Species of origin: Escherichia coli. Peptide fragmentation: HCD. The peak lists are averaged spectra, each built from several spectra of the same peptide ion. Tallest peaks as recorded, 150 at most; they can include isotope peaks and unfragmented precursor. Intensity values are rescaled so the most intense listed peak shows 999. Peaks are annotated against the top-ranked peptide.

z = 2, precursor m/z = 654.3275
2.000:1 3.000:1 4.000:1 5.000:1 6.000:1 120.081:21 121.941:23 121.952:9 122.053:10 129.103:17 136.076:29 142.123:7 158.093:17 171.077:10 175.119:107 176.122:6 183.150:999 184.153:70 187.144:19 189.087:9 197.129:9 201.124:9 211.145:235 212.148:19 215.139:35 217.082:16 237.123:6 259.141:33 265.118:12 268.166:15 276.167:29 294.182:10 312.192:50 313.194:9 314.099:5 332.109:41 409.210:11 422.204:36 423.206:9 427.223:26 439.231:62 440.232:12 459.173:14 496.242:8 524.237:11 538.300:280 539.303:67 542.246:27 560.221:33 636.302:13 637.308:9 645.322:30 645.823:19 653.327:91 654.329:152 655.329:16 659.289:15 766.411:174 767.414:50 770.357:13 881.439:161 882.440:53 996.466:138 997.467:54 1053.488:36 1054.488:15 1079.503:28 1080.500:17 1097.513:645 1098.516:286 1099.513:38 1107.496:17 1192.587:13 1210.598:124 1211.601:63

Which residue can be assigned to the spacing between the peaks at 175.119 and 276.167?
Delta = 101.048; match: threonine (T) (residue mass 101.048).

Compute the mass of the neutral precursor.
Neutral mass: 1306.640 Da; formula: (m/z − 1.00728) × 2.

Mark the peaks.
a2 183.150, y9 1097.513, y9 isotope 1098.516, y4 538.300, b2 211.145, y6 766.411, y7 881.439, p 2+ 654.329, y8 996.466, y10 1210.598, y1 175.119, a2 isotope 184.153, y4 isotope 539.303, y10 isotope 1211.601, y3 439.231, y8 isotope 997.467, y7 isotope 882.440, y6 isotope 767.414, b3 312.192, int. TDD 332.109, y9 2nd isotope 1099.513, y3-NH3 422.204, int. IT 215.139, y2-NH3 259.141, p-H2O 2+ 645.322, y2 276.167, immonium Y 136.076, y9-H2O 1079.503, b5 542.246, b4 427.223, b2 isotope 212.148, int. IT-CO 187.144, p-H2O 2+ isotope 645.823, y9-H2O isotope 1080.500, y1-NH3 158.093, int. TD 217.082, int. DDLD 459.173, b7 770.357, y5-NH3 636.302, y10-H2O 1192.587, int. YT 265.118, y3 isotope 440.232, b4-H2O 409.210, b5-H2O 524.237, b3-H2O 294.182, y5-NH3 isotope 637.308, int. IT-H2O 197.129, int. TD-CO 189.087, y3-NH3 isotope 423.206, b3 isotope 313.194, int. YT-CO 237.123, y1 isotope 176.122, int. TDD-H2O 314.099

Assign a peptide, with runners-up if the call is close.
PITDDLDVYTR - high

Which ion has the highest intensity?
You are looking at a2 at m/z 183.150, which corresponds to the first 2 residues (PI), charge 1+, minus CO.

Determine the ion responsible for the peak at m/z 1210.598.
At m/z 1210.598 the ion is y10, which denotes the last 10 residues (ITDDLDVYTR), charge 1+.

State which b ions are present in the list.
b2, b3, b4, b5 and b7.

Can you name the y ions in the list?
y1, y2, y3, y4, y6, y7, y8, y9 and y10.